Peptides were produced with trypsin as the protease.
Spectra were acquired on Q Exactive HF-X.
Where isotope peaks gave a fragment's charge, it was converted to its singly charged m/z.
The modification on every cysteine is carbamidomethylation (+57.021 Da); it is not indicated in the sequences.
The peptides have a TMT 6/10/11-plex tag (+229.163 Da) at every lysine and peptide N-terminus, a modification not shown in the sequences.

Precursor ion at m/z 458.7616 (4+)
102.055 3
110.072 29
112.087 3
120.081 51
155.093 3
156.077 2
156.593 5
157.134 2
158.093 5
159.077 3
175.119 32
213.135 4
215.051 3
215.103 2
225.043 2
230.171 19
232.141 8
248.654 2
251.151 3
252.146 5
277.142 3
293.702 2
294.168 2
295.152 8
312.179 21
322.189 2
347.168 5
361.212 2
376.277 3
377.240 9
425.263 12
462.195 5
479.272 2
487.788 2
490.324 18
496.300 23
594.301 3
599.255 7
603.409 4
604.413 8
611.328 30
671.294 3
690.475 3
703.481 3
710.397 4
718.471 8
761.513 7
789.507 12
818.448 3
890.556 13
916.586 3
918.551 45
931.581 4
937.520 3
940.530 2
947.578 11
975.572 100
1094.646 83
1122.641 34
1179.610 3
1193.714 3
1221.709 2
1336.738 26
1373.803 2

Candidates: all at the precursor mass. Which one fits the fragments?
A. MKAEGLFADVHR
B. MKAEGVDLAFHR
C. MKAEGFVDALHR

C, i.e. MKAEGFVDALHR. How many b and y ions match? 8 for A, 10 for B and 17 for C.

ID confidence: secure
Ion assignments: 102.06: Imm-E; 110.07: Imm-H; 112.09: Imm-R-NH3; 120.08: Imm-F; 156.59: y2++; 158.09: y1-NH3; 175.12: y1; 213.14: y3++; 215.10: VD internal; 230.17: tag ion; 248.65: y4++; 251.15: LH internal; 294.17: y2-H2O; 295.15: y2-NH3; 312.18: y2; 322.19: ALH internal; 361.21: b1; 425.26: y3; 479.27: y4-NH3; 496.30: y4; 594.30: y5-NH3; 611.33: y5; 690.48: a2; 710.40: y6; 718.47: b2; 761.51: a3; 789.51: b3; 890.56: a4; 918.55: b4; 947.58: a5; 975.57: b5; 1094.65: a6; 1122.64: b6; 1193.71: a7; 1221.71: b7; 1336.74: b8